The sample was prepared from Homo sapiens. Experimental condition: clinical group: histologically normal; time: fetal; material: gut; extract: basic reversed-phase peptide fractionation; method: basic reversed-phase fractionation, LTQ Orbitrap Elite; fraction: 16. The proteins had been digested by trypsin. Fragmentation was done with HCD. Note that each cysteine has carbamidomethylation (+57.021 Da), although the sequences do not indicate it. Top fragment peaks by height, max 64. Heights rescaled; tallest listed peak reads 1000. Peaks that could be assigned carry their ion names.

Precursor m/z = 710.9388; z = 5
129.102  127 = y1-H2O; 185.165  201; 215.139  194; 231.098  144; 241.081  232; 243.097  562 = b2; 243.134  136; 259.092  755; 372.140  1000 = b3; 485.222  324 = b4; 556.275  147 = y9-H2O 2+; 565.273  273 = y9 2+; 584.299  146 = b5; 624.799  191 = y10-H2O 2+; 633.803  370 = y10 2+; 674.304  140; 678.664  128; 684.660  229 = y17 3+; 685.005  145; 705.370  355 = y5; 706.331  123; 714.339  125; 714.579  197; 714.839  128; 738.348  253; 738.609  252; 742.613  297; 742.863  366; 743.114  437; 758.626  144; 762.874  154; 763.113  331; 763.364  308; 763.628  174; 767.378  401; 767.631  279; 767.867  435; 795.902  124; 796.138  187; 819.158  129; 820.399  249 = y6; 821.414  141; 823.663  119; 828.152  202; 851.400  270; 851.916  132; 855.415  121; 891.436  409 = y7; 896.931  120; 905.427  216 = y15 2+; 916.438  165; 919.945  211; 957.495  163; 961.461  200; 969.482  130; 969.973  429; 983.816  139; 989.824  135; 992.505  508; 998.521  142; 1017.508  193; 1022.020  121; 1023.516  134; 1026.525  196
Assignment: [+42.0106]-AEELVLERCDLELETNGRDHHTADLCREK
Confidence: 0.90
Other contenders: nothing close
Modifications: acetylation on the N-terminus | Theoretical neutral mass: 3549.6576 Da | Matched intensity: 30% | Bonds covered: 11 of 28 | Protein: Protein-glutamine gamma-glutamyltransferase 2 (TGM2, P21980) | Protein positions: 2-30 | Measured neutral mass: 3549.658 Da